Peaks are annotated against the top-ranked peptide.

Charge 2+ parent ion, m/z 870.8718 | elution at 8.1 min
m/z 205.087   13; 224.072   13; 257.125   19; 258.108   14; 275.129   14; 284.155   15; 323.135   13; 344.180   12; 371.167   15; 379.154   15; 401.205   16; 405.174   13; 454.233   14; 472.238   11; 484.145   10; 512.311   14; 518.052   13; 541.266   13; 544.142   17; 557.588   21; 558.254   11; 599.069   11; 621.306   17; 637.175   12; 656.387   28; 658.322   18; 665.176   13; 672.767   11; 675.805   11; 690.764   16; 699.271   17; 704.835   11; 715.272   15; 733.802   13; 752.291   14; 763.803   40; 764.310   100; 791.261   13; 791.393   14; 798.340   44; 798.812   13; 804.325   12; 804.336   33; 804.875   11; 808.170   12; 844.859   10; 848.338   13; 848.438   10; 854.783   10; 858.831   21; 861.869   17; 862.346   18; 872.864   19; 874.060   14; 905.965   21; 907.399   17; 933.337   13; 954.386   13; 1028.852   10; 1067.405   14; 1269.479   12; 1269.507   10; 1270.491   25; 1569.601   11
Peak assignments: 257.125: y2-H2O, 258.108: y2-NH3, 344.180: b3, 401.205: b4, 454.233: b5-H2O, 472.238: b5, 558.254: y5, 690.764: y14-NH3^2+, 699.271: y14^2+, 733.802: b15^2+, 763.803: y15^2+, 861.869: parent-H2O^2+, 862.346: parent-NH3^2+, 954.386: y9, 1269.507: y12
Putative peptide: TIEGADAEDGHSPGEQQ (confidence 90%)
Mods: none
Mass error: +3.2 ppm
Intensity explained: 22%
Bond coverage: 7 of 16
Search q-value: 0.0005
Precursor neutral mass: 1739.729 Da

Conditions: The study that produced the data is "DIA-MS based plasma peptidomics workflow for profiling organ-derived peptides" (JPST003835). Organism(s): Mus musculus. The sample: material: kidney; extract: endogenous peptide extract. Keep in mind that nobody digested this sample with a protease before measuring it. The data come from timsTOF HT.